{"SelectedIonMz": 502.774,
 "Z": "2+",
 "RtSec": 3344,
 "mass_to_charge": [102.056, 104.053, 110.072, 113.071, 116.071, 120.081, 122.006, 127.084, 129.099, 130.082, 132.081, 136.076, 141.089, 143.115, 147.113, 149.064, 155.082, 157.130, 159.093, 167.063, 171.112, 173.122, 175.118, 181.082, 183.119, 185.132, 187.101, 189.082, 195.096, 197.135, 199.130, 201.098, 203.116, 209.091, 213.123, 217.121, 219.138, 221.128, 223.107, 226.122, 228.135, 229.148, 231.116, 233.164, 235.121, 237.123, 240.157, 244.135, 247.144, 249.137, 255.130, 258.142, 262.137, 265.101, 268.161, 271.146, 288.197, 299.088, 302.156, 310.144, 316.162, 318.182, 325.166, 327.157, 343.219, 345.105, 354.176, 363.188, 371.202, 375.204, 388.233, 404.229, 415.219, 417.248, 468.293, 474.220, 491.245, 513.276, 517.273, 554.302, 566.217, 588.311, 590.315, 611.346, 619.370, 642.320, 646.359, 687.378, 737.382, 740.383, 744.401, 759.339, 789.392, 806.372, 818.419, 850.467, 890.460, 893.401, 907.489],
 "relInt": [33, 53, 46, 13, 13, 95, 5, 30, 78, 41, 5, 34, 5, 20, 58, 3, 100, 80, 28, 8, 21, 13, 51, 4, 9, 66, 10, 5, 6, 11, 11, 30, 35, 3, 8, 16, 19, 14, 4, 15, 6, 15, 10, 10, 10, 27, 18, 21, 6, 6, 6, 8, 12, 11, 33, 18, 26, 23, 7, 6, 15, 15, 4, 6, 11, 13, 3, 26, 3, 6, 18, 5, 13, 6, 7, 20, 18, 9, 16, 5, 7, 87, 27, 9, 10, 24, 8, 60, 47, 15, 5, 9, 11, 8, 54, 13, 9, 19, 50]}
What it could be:
  PGIFVQTDK (near certain, 99%)
Formula: C46H73N11O14 | Bond coverage: 8 of 8 | Species: Gallus gallus | Measured neutral mass: 1003.533 Da | Residues whose order the peaks leave open: none
Assigned peaks: 120.081 = immonium F, 127.084 = a_2, 147.113 = y_1, 155.082 = b_2, 237.123 = y_4-H2O²⁺, 262.137 = y_2, 318.182 = internal GIF, 363.188 = y_3, 375.204 = internal FVQ, 417.248 = internal GIFV, 474.220 = y_4-NH3, 491.245 = y_4, 590.315 = y_5, 737.382 = y_6, 850.467 = y_7, 890.460 = y_8-NH3, 907.489 = y_8

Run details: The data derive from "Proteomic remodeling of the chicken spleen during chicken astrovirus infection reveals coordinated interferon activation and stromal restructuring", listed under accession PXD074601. Biological source: Gallus gallus. The sample was digested using trypsin. Spectra from Q Exactive.